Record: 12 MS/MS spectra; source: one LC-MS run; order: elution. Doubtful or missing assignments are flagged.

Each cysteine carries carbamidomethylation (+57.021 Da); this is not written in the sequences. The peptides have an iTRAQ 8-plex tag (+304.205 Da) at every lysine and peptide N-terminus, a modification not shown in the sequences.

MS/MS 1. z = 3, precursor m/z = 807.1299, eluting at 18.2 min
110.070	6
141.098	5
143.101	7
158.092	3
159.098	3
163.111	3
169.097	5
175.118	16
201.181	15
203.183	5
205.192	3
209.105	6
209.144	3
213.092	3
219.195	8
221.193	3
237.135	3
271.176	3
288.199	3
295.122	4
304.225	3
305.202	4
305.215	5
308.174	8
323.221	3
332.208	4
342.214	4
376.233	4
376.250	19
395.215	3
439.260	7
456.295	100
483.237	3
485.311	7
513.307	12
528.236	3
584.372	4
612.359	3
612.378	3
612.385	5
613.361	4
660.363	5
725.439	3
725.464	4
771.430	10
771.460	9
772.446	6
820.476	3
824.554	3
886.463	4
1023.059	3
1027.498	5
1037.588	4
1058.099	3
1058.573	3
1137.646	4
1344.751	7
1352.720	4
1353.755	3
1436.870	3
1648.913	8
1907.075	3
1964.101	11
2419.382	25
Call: AHVIVIGATNRPN[+0.9840]SIDPALR - 0.95
Modified residues: deamidation on N13; Theoretical neutral mass: 2418.3650 Da; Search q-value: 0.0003; Neutral mass: 2418.368 Da
Ion assignments: y1 175.118; y2 288.199; y4 456.295; y7 771.430; y8 886.463; y18 1907.075; b1 376.250; b2 513.307; b3 612.378; b4 725.464; b11 1436.870; b16 1964.101; y1-NH3 158.092; y2-NH3 271.176; y3-NH3 342.214; y4-NH3 439.260; a2 485.311; p 2419.382; PA internal 169.097; HV internal 237.135; imm H 110.070; tag ion 305.215

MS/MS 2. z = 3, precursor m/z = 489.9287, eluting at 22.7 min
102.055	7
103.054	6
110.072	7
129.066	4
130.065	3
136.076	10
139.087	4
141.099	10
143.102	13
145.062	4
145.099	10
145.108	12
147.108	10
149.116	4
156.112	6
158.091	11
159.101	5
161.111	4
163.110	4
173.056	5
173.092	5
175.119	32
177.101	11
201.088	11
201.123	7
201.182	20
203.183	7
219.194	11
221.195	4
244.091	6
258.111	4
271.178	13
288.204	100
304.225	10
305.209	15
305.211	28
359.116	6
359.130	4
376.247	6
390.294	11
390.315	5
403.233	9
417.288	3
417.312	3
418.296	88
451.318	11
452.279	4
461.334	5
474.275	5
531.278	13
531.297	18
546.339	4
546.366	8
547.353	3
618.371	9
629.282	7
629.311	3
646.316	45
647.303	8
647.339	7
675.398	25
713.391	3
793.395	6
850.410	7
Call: LAEGFN[+0.9840]GADLR - 0.99
Modified residues: deamidation on N6; Theoretical neutral mass: 1466.7672 Da; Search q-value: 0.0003; Neutral mass: 1466.764 Da
Ion assignments: y1 175.119; y2 288.204; y3 403.233; y4 474.275; y5 531.297; y6 646.316; y7 793.395; y8 850.410; b1 418.296; b3 618.371; b4 675.398; y1-NH3 158.091; y2-NH3 271.178; y6-NH3 629.282; a1 390.294; a2 461.334; GA internal 129.066; N[+0.9840]G-CO internal 145.062; N[+0.9840]G internal 173.056; AE-CO internal 173.092; AE internal 201.088; AEG internal 258.111; imm E 102.055; tag ion 305.211

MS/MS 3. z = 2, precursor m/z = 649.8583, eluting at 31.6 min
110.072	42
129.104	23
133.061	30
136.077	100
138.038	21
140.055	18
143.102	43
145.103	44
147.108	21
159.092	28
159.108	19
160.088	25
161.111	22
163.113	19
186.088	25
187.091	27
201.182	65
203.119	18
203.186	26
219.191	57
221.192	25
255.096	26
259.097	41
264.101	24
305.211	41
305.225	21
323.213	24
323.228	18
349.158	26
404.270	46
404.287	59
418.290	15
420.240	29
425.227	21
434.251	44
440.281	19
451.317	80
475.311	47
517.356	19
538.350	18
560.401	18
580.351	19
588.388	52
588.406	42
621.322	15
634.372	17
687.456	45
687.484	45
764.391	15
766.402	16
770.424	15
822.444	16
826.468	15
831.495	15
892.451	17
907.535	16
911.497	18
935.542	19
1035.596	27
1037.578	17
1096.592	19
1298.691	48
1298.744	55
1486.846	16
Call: VALVYGQMN - 0.95
Modified residues: only the fixed ones; Theoretical neutral mass: 1297.7007 Da; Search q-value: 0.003; Neutral mass: 1297.702 Da
Ion assignments: y1 133.061; y2 264.101; b1 404.287; b2 475.311; b3 588.406; b4 687.484; b7 1035.596; a3 560.401; imm Y 136.077; tag ion 305.211

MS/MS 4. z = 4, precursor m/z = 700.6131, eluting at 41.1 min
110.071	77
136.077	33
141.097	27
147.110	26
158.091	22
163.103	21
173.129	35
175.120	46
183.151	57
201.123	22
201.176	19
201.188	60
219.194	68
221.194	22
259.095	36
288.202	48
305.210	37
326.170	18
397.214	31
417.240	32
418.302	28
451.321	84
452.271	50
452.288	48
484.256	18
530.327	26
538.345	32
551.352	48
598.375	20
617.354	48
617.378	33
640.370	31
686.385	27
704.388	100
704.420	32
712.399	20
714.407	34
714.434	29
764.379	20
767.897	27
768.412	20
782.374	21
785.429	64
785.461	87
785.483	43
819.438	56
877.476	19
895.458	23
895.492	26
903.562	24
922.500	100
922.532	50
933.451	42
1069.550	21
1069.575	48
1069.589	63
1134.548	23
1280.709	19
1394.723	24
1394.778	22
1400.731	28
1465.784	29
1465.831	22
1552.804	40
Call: FVYAHFPIN[+0.9840]ASISNNN[+0.9840]SSIEIR - 0.60; else FVYAHFPIN[+0.9840]ASISNN[+0.9840]NSSIEIR - 0.20; else FVYAHFPIN[+0.9840]ASISN[+0.9840]NNSSIEIR - 0.05
These differ only in where the modification sits.
Neutral mass: 2798.423 Da
Ion assignments (first sequence): y1 175.120; y2 288.202; y3 417.240; y4 530.327; y5 617.354; y6 704.388; y8 933.451; y10 1134.548; b1 452.288; b2 551.352; b3 714.407; b4 785.461; b5 922.500; b6 1069.575; b8^2+ 640.370; b9 1394.723; b10 1465.784; b11 1552.804; y1-NH3 158.091; y6-H2O 686.385; b11-H2O^2+ 767.897; SI-CO internal 173.129; SI internal 201.123; PIN[+0.9840] internal 326.170; imm H 110.071; imm Y 136.077; tag ion 305.210

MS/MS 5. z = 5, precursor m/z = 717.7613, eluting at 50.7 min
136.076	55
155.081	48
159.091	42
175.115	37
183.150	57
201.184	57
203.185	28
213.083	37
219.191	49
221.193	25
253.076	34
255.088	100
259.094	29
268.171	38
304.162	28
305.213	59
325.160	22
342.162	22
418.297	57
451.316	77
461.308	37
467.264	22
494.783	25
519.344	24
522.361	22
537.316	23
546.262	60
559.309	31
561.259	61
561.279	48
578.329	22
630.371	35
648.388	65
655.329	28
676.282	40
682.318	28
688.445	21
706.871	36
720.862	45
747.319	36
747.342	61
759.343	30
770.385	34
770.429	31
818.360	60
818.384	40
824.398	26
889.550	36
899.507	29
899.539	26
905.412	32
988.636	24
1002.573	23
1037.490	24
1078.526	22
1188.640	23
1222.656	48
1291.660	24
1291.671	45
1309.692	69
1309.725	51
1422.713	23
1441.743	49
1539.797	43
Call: QLRPYMESMVPLPGIYDPDFIAAN[+0.9840]QEER - 0.85
Modified residues: deamidation on N24; Theoretical neutral mass: 3583.7634 Da; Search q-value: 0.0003; Neutral mass: 3583.770 Da
Ion assignments: y2 304.162; y4 561.259; y5 676.282; y6 747.319; y7 818.360; y9 1078.526; b7 1222.656; b8 1309.692; b9^2+ 720.862; b10 1539.797; b8-H2O 1291.671; b9-H2O 1422.713; imm Y 136.076; tag ion 305.213

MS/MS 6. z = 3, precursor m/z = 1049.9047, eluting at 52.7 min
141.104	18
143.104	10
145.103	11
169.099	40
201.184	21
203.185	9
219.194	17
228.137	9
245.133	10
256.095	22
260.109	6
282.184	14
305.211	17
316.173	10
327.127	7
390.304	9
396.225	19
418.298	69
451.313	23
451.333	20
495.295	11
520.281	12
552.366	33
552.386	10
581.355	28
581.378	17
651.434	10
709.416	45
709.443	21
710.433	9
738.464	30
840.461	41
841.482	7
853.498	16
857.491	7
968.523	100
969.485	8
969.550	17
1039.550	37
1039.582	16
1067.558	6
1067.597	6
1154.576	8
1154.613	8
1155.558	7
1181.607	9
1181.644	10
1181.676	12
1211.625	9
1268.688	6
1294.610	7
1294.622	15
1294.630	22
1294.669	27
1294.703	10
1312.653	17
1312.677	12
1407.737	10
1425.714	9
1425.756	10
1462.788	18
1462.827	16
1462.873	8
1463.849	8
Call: LYQMQAN[+0.9840]GTLLFPAINVN[+0.9840]DSVTK - 0.85; else LYQMQAN[+0.9840]GTLLFPAIN[+0.9840]VNDSVTK - 0.10
These differ only in where the modification sits.
Modified residues: deamidation on N7 and deamidation on N18; Theoretical neutral mass: 3146.6783 Da; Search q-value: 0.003; Neutral mass: 3146.692 Da
Ion assignments (first sequence): y1 451.313; y2 552.366; y3 651.434; y4 738.464; y5 853.498; y7 1067.597; y8 1181.644; y9 1294.703; y11 1462.788; y19^2+ 1154.613; b1 418.298; b2 581.355; b3 709.416; b4 840.461; b5 968.523; b6 1039.550; b7 1154.576; b8 1211.625; b9 1312.653; b10 1425.714; b9-H2O 1294.630; b10-H2O 1407.737; a1 390.304; PA internal 169.099; PAIN internal 396.225; PAINV internal 495.295; tag ion 305.211

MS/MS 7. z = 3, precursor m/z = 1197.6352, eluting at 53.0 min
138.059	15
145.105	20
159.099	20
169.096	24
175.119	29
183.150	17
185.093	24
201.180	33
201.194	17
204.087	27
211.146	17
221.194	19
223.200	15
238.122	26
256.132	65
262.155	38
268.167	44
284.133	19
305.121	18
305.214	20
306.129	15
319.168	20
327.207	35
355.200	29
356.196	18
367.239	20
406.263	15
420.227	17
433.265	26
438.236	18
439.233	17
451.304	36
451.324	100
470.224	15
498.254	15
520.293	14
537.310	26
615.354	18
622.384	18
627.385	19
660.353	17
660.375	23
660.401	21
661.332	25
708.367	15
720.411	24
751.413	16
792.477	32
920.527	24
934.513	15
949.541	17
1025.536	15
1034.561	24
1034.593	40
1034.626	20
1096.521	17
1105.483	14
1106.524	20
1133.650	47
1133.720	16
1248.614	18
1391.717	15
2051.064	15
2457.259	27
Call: QSLSSLNVPPAPITPDYGGPVVSYADGILDSR selected as M+1 - 0.90
Modified residues: only the fixed ones; Theoretical neutral mass: 3588.8618 Da; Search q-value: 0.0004; Neutral mass: 3589.884 Da (M+1 peak)
Ion assignments: y1 175.119; y2 262.155; y6 660.375; y10 1096.521; y13 1391.717; y24 2457.259; b1 433.265; b2 520.293; b4 720.411; b6 920.527; b7 1034.593; b8 1133.650; tag ion 305.214

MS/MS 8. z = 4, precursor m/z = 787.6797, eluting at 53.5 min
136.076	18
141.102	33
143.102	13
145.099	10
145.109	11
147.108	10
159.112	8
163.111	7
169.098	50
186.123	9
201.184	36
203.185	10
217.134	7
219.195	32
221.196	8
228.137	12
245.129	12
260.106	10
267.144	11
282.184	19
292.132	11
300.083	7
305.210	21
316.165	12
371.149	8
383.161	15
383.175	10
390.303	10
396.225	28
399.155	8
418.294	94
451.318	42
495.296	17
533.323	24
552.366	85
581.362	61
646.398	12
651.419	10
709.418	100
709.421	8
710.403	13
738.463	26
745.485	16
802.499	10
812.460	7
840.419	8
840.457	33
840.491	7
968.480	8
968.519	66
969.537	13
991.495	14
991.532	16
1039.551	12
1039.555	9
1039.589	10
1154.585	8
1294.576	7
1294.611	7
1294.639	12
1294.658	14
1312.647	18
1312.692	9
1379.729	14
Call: LYQMQAN[+0.9840]GTLLFPAINVNDSVTK selected as M+1 - 0.35; else LYQMQAN[+0.9840]GTLLFPAIN[+0.9840]VNDSVTK - 0.30; else LYQMQAN[+0.9840]GTLLFPAINVN[+0.9840]DSVTK - 0.25
Neutral mass: 3146.690 Da (M+1 peak)
Ion assignments (first sequence): y1 451.318; y2 552.366; y4 738.463; b1 418.294; b2 581.362; b3 709.418; b4 840.457; b5 968.519; b6 1039.555; b7 1154.585; b9 1312.647; b9-H2O 1294.639; a1 390.303; a4 812.460; PA-CO internal 141.102; PA internal 169.098; FP-CO internal 217.134; FP internal 245.129; QM internal 260.106; PAI internal 282.184; YQ internal 292.132; FPA internal 316.165; PAIN internal 396.225; PAINV internal 495.296; imm Y 136.076

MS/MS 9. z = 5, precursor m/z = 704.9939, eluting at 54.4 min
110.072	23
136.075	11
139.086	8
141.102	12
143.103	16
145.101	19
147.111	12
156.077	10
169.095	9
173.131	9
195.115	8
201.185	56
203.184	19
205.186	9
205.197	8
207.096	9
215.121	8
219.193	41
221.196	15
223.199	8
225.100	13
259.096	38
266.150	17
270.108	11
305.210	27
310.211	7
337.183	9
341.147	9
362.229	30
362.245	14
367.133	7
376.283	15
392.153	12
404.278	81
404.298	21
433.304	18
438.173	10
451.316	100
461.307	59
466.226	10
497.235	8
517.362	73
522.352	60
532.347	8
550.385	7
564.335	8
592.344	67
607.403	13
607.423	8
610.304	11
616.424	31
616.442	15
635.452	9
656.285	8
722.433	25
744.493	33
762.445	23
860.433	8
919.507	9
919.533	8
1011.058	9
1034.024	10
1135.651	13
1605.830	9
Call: GVMLGPDQPVILHMLDIPPAAESLN[+0.9840]GVK - 0.90
Modified residues: deamidation on N25; Theoretical neutral mass: 3519.9295 Da; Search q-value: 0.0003; Neutral mass: 3519.933 Da
Ion assignments: y1 451.316; y2 550.385; y3 607.403; y4 722.433; b1 362.229; b2 461.307; b3 592.344; b5 762.445; b16^2+ 1011.058; a2 433.304; PPA internal 266.150; GPD internal 270.108; PVI internal 310.211; PDQ internal 341.147; PPAAE internal 466.226; imm H 110.072; tag ion 305.210

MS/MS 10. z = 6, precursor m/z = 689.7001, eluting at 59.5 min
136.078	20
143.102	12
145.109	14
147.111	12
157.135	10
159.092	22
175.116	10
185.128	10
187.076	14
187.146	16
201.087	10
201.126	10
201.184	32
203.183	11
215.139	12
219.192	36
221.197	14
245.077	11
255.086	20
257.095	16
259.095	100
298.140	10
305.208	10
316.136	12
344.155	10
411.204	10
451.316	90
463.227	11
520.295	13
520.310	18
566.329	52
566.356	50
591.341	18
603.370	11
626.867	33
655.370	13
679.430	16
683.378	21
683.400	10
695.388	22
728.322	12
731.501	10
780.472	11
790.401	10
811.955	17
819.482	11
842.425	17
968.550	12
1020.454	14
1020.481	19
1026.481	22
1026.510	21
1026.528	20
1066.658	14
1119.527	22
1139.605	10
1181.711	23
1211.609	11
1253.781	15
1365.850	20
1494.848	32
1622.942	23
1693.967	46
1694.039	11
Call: TKIDDAIEQAIQWLDANQLAEADEFEDK selected as M+1 - 0.70; else TKIDDAIEQAIQ[+0.9840]WLDANQLAEADEFEDK - 0.10; else TKIDDAIEQAIQWLDAN[+0.9840]QLAEADEFEDK - 0.10
The 1 Da shift has two readings: isotope or deamidation.
Neutral mass: 4132.157 Da (M+1 peak)
Ion assignments (first sequence): y1 451.316; y2 566.356; y3 695.388; b4 1066.658; b5 1181.711; b5^2+ 591.341; b6^2+ 626.867; b7^2+ 683.400; b8 1494.848; b9 1622.942; b9^2+ 811.955; b10 1693.967; y18-NH3^2+ 1211.609; imm W 159.092

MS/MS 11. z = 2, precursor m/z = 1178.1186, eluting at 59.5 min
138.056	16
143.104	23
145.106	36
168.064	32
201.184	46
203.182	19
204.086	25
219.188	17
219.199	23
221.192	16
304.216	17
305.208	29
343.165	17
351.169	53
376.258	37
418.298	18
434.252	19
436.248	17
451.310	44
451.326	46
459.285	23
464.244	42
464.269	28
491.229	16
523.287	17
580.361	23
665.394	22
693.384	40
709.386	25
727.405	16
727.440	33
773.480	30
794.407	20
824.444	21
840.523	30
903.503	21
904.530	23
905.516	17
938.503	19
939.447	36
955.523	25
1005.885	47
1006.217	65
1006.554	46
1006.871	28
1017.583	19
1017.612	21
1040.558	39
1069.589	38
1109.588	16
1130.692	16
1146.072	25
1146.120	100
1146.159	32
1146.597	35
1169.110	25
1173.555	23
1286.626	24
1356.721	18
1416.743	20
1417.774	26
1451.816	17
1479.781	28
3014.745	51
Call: AM[+15.9949]GIMN[+0.9840]SFINDIFEK - 0.98
Modified residues: oxidation on M2 and deamidation on N6; Theoretical neutral mass: 2354.2112 Da; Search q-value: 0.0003; Neutral mass: 2354.223 Da
Ion assignments: y1 451.310; y2 580.361; y3 727.440; y4 840.523; y5 955.523; y6 1069.589; y9 1416.743; b2 523.287; b4 693.384; b5 824.444; b6 939.447; b8 1173.555; b9 1286.626; y5-NH3 938.503; b2-CH4SO 459.285; a4 665.394; p-H2O^2+ 1169.110

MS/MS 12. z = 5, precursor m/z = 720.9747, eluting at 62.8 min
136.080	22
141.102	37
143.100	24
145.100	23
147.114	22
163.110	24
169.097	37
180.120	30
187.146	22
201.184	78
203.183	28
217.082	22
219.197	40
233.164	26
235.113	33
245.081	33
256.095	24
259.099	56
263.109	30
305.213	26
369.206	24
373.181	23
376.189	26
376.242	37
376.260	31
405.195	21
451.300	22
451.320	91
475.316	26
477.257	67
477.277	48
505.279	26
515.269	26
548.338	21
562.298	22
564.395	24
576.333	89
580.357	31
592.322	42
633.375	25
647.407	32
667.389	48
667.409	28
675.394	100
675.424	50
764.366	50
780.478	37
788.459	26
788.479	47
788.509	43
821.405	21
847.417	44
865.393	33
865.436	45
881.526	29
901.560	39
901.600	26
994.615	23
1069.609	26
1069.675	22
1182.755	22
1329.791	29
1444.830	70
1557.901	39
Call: ATN[+0.9840]GDTFLGGEDFDNALLDFLVSEFKR - 0.60
Neutral mass: 3599.837 Da
Ion assignments: y8 1329.791; y9 1444.830; y10 1557.901; b3 592.322; b5 764.366; b6 865.436; y5-NH3^2+ 477.277; b6-H2O 847.417; tag ion 305.213

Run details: The biological material was derived from Arachis hypogaea. iTRAQ-labelled peptides pooled, fractionated by high-pH (pH 9.8) reversed-phase HPLC on a Prominence system, fractions analysed on a TripleTOF 5600. Sample conditions: run type: fraction series; material: shell; extract: high-pH reversed-phase peptide fraction; itraq channels: mixed treatment conditions. Proteins were digested with trypsin. Recorded on TripleTOF 5600.